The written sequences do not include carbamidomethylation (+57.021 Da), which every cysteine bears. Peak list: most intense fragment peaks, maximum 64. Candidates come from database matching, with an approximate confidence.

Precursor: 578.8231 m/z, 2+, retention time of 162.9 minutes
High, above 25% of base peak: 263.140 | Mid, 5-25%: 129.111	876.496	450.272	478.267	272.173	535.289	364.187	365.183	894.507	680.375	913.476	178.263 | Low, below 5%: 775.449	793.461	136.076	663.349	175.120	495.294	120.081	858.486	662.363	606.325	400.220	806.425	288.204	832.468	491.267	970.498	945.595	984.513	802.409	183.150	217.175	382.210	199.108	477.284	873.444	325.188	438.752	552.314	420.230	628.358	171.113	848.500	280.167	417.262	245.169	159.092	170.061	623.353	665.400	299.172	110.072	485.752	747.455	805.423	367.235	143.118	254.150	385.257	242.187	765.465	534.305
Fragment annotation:
263.140: y(2)
364.187: y(3)
325.188: b(3)
382.210: b(4)
495.294: b(5)
552.314: b(6)
623.353: b(7)
680.375: b(8)
793.461: b(9)
894.507: b(10)
365.183: b(4)-NH3
477.284: b(5)-H2O
478.267: b(5)-NH3
534.305: b(6)-H2O
535.289: b(6)-NH3
606.325: b(7)-NH3
663.349: b(8)-NH3
876.496: b(10)-H2O
765.465: a(9)
143.118: int(GI-CO)
171.113: int(GI)
199.108: int(TP)
254.150: int(PVG)
299.172: int(GIGA)
367.235: int(PVGI)
120.081: F immonium
Best hit: QPVGIGAGITPF [near certain]
Mods: none
Chemical formula: C54H85N13O15
Monoisotopic mass: 1155.6288 Da
Precursor mass error: +2.5 ppm
Backbone bonds with an ion: 8 of 11
Protein: methylmalonate-semialdehyde dehydrogenase (CoA acylating) (iolA, Q2KC91)
Species: Rhizobium etli
Measured neutral mass: 1155.632 Da
Peptide ends: one end was not made by the enzyme
Order not shown by the fragments: Q1-V3, P11-F12

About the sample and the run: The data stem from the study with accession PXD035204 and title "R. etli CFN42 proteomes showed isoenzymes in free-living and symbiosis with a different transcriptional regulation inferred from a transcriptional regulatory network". Taxon: Rhizobium etli CFN 42. Sample details: strain: CFN42; material: free-living cells; setting: free-living culture; time: 6 h growth; medium: minimal medium with ammonium chloride and succinate. Proteins were cut into peptides with trypsin. Acquired on LTQ with HCD.